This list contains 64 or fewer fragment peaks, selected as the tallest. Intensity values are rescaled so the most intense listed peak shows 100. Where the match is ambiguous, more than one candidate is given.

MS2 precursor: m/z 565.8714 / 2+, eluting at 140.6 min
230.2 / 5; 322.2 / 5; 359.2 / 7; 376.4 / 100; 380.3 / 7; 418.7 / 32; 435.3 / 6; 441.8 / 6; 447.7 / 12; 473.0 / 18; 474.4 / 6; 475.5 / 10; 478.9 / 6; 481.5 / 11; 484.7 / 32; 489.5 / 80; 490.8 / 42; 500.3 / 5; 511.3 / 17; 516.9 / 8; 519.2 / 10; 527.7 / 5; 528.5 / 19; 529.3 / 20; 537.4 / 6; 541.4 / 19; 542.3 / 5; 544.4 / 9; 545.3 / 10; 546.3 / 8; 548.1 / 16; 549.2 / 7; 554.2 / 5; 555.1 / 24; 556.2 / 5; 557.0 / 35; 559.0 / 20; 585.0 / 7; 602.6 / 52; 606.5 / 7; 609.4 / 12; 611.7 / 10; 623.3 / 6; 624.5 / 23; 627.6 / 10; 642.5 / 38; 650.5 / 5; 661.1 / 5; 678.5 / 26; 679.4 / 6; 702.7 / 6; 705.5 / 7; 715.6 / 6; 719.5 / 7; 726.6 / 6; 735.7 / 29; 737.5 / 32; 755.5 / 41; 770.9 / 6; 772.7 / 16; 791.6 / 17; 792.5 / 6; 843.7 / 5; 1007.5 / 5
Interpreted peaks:
y1: 376.4
y2: 489.5
y3: 602.6
b8: 755.5
b7: 642.5
parent-H2O++: 557.0
b8-H2O: 737.5
b7-H2O: 624.5
b6: 529.3
b6-H2O: 511.3
y5: 772.7
b4: 359.2
y4: 715.6
y7++: 478.9
y6: 843.7
Peptide call: SSIAGLLLK[TMT6plex] (near certain)
Matched intensity: 46%; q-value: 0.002; From protein: Plectin (PLEC, Q15149); Protein positions: 2833-2841; Residues whose order the peaks leave open: none

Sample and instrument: The sample was prepared from Homo sapiens. Sample conditions: run type: fraction series; strain: Jurkat; material: cells; health: T-cell acute lymphoblastic leukemia cell line; time: 4 hours; tmt channels: vehicle (DMSO) x3, ALV1 1 µM, ALV2 1 µM; fraction: 20. The sample was digested using trypsin. Precursors were fragmented using CID; instrument: Orbitrap Fusion Lumos. Fragment m/z values are accurate only to about 0.5.